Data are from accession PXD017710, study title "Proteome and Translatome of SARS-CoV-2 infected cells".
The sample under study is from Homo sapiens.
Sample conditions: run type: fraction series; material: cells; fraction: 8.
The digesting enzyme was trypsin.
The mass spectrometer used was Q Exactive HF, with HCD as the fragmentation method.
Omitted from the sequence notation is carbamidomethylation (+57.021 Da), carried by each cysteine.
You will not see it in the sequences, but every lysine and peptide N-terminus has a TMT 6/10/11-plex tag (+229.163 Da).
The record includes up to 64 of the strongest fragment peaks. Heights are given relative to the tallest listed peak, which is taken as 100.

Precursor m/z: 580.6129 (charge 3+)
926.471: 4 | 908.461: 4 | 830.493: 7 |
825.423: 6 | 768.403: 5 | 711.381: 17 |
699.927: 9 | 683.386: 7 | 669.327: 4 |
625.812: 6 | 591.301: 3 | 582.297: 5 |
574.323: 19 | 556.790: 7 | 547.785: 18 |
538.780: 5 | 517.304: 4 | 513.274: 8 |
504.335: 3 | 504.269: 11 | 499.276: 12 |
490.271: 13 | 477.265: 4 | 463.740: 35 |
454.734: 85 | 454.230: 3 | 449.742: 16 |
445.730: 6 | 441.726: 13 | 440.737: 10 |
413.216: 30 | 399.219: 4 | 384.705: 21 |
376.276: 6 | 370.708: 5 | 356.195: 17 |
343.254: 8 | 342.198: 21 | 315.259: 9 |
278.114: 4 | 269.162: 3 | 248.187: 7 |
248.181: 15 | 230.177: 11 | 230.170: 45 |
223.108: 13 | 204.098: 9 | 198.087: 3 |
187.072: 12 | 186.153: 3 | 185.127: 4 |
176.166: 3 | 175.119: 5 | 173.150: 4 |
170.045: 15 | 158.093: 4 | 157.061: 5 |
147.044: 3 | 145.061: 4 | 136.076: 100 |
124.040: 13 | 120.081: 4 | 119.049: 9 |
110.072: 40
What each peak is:
  110.072 H immonium
  136.076 Y immonium
  187.072 y2-NH3
  204.098 y2
  230.170 whole tag
  278.114 int YN
  356.195 b4^2+
  384.705 b5^2+
  413.216 b6^2+
  454.734 b7-H2O^2+
  463.740 b7^2+
  504.269 b8-H2O^2+
  513.274 b8^2+
  517.304 b2
  547.785 b9-H2O^2+
  556.790 b9^2+
  574.323 b3
  591.301 b10-H2O^2+
  683.386 a4
  711.381 b4
  768.403 b5
  825.423 b6
  908.461 b7-H2O
  926.471 b7
Rank 1: WTGHGGTVSSSSYNA
Assignment confidence: 99%
Mods: only the fixed ones; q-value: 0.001; Neutral mass: 1738.817 Da; Order not shown by the fragments: W1-T2, S10-Y13, N14-A15